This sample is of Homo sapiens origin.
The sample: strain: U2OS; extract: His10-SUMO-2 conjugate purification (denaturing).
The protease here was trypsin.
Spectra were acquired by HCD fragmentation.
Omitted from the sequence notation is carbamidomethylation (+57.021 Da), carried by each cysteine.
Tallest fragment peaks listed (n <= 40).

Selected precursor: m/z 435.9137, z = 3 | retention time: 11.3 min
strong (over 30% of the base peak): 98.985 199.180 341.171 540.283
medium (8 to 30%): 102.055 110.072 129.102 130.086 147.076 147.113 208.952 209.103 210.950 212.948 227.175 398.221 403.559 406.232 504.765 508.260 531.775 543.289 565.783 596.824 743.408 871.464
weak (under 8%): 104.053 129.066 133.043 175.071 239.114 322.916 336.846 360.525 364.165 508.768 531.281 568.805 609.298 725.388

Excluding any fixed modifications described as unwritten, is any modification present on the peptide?
None to report.

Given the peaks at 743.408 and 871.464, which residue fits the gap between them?
Gap: 128.056 | Match: glutamine (Q) | Residue mass: 128.059

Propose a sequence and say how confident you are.
1. LLAHQTVHTGTK (prob. 0.99)

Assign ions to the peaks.
110.07: imm H | 129.10: y1-H2O | 130.09: y1-NH3 | 147.11: y1 | 199.18: a2 | 227.18: b2 | 336.85: y9(3+) | 360.53: y10(3+) | 398.22: y11(3+) | 406.23: y4 | 504.77: y9(2+) | 531.28: y10-H2O(2+) | 531.78: y10-NH3(2+) | 540.28: y10(2+) | 543.29: y5 | 596.82: y11(2+) | 725.39: y7-H2O | 743.41: y7 | 871.46: y8